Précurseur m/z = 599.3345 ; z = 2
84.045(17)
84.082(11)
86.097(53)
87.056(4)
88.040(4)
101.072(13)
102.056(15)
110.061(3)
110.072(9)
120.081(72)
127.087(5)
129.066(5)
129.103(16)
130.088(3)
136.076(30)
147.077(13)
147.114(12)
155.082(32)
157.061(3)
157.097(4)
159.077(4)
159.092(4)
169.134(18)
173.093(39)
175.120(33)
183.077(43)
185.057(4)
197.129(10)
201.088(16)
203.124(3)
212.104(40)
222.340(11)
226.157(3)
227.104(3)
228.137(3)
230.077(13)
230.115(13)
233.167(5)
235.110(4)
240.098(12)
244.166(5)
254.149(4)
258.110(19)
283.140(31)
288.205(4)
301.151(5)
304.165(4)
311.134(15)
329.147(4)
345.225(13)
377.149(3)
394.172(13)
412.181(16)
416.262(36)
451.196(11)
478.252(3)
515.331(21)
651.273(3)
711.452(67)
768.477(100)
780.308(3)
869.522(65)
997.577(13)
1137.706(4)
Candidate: EAGATGPVVAGLR
Certainty: near certain, 99%
Competing matches: none
Mods: none | Monoisotopic mass: 1196.6513 Da | Precursor error: +2.6 ppm | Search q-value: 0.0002 | Source protein: Lethal giant larvae (Lgl)-like C-terminal domain-containing protein (SMACR_08603, A0A8S8ZWF4) | Protein positions: 716-728 | Taxon: Sordaria macrospora | Order not shown by the fragments: E1-A2, P7-V8
Identified fragments:
84.045(17) imm. E-18
84.082(11) ?
86.097(53) imm. L/I
87.056(4) ?
88.040(4) ?
101.072(13) AG-28 internal
102.056(15) a1
110.061(3) ?
110.072(9) ?
120.081(72) ?
127.087(5) GP-28 internal
129.066(5) AG internal
129.103(16) ?
130.088(3) ?
136.076(30) ?
147.077(13) ?
147.114(12) ?
155.082(32) GP internal
157.061(3) ?
157.097(4) ?
159.077(4) TG internal
159.092(4) ?
169.134(18) PV-28 internal
173.093(39) a2
175.120(33) y1
183.077(43) b2-18
185.057(4) ?
197.129(10) PV internal
201.088(16) b2
203.124(3) ?
212.104(40) ?
222.340(11) ?
226.157(3) ?
227.104(3) ?
228.137(3) VAG internal
230.077(13) ?
230.115(13) a3
233.167(5) ?
235.110(4) ?
240.098(12) b3-18
244.166(5) ?
254.149(4) GPV internal
258.110(19) b3
283.140(31) ?
288.205(4) y2
301.151(5) a4
304.165(4) ?
311.134(15) b4-18
329.147(4) b4
345.225(13) y3
377.149(3) ?
394.172(13) ?
412.181(16) b5-18
416.262(36) y4
451.196(11) ?
478.252(3) ?
515.331(21) y5
651.273(3) ?
711.452(67) y7
768.477(100) y8
780.308(3) ?
869.522(65) y9
997.577(13) y11
1137.706(4) ?

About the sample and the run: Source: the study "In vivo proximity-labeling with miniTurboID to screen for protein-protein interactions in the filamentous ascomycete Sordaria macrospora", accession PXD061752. The sample originates from Sordaria macrospora. The sample: material: mycelium, biotin affinity-enriched proteins; medium: Biomalt maize medium. Digestion enzyme: trypsin. The peptides were measured on Q Exactive HF. Charge deconvolution was applied to those fragments whose charge was readable.